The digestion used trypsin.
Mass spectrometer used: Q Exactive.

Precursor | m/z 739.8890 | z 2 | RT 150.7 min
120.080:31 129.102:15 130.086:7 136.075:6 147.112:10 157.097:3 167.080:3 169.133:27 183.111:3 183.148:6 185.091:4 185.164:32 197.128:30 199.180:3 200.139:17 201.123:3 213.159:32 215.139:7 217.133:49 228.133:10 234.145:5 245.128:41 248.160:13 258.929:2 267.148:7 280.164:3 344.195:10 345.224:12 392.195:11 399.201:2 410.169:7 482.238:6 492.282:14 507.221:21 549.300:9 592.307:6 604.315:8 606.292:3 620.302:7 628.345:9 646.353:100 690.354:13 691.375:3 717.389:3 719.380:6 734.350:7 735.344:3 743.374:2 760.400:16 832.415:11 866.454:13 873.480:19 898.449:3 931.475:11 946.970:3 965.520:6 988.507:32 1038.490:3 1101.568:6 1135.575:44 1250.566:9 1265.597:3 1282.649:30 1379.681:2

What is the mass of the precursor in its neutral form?
Result 1477.763 Da; calc: (m/z − 1.00728) × 2.

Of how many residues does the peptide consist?
It has 13 residues.

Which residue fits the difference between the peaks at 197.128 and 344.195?
gap=147.067; residue=phenylalanine (F); residue mass=147.068

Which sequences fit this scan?
1. VPFFDLNPGPFTK - 99%

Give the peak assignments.
147.11 = y1; 248.16 = y2; 492.28 = y4; 549.30 = y5; 646.35 = y6; 760.40 = y7; 873.48 = y8; 988.51 = y9; 1135.58 = y10; 1282.65 = y11; 1379.68 = y12; 690.35 = y12 2+; 197.13 = b2; 344.20 = b3; 606.29 = b5; 719.38 = b6; 129.10 = y1-H2O; 130.09 = y1-NH3; 628.35 = y6-H2O; 743.37 = y7-NH3; 1265.60 = y11-NH3; 169.13 = a2; 691.38 = a6; 200.14 = internal LN-CO; 217.13 = internal PF-CO; 228.13 = internal LN; 245.13 = internal PF; 392.20 = internal PFF; 399.20 = internal PGPF; 410.17 = internal FFD; 507.22 = internal PFFD; 620.30 = internal PFFDL; 734.35 = internal PFFDLN; 120.08 = imm. F

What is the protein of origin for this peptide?
Oligopeptide transporter 1 (OPT1, P40897), residues 163 to 175.

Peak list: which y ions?
y1, y2, y4, y5, y6, y7, y8, y9, y10, y11 and y12.

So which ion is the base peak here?
Ion y6 is the peak at m/z 646.353: the last 6 residues (PGPFTK), charge 1+.